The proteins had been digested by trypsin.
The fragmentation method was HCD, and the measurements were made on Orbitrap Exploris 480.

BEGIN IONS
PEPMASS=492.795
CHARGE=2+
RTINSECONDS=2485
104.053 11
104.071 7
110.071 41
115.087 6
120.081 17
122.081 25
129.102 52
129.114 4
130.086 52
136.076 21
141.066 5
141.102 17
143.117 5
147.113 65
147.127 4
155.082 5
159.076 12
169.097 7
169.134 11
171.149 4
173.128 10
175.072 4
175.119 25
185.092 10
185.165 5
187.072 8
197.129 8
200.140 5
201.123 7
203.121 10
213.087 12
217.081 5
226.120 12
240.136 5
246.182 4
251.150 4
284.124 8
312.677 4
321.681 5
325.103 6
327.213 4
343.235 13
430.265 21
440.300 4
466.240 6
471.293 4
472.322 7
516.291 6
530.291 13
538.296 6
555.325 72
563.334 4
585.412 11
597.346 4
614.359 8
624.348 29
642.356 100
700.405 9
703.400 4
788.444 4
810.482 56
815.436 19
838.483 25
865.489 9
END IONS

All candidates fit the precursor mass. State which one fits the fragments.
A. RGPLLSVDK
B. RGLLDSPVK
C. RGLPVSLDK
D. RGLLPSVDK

Chosen: B (RGLLDSPVK).

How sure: very high, 99%
Peak assignments: 642.356 = b_6; 555.325 = b_5; 147.113 = y_1; 810.482 = y_8-H2O; 130.086 = y_1-NH3; 129.102 = y_1-H2O; 624.348 = b_6-H2O; 838.483 = b_8; 430.265 = y_4; 343.235 = y_3; 169.134 = internal-PV-CO; 185.092 = internal-SP; 197.129 = internal-PV; 614.359 = a_6; 538.296 = b_5-NH3; 321.681 = b_6 2+; 312.677 = b_6-H2O 2+; 129.114 = a_1; 327.213 = b_3; 440.300 = b_4; 246.182 = y_2
Looks chimeric with: APDALNNLR, charge 2, m/z 492.27; its peaks: 169.097 = b_2; 175.119 = y_1; 284.124 = b_3; 516.291 = y_4; 700.405 = y_6; 815.436 = y_7